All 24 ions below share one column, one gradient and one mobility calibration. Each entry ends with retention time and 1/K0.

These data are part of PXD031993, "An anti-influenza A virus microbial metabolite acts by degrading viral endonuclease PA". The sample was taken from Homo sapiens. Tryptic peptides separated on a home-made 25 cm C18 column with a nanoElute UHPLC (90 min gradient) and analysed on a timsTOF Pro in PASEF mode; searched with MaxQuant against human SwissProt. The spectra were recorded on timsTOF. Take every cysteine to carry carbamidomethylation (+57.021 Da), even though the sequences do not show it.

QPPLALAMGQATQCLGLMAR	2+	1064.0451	82.1	1.253
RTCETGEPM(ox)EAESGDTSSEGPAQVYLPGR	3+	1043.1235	36.5	1.049
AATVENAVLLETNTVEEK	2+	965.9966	53.5	1.190
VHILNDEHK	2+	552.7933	8.3	0.893
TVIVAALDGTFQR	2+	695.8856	61.6	0.988
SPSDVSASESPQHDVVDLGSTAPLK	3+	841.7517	45.2	1.000
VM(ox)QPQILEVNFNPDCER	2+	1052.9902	61.0	1.202
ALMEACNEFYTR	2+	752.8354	43.2	1.039
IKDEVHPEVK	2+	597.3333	16.1	0.942
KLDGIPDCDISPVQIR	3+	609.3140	52.0	0.817
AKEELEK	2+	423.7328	6.8	0.772
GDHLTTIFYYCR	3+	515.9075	49.0	0.822
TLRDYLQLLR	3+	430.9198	65.1	0.772
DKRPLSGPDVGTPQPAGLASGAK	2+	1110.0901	31.0	1.248
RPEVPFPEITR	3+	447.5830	44.7	0.781
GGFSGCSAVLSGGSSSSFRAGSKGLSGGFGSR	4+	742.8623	50.4	0.978
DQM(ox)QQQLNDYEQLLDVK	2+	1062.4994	66.8	1.214
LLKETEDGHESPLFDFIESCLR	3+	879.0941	81.0	1.008
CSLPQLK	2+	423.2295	24.9	0.788
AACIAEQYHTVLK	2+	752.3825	30.9	1.070
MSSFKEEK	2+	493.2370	7.7	0.867
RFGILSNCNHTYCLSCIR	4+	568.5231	45.1	0.840
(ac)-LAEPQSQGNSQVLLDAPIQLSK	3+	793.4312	71.1	1.006
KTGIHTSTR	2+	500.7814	3.5	0.825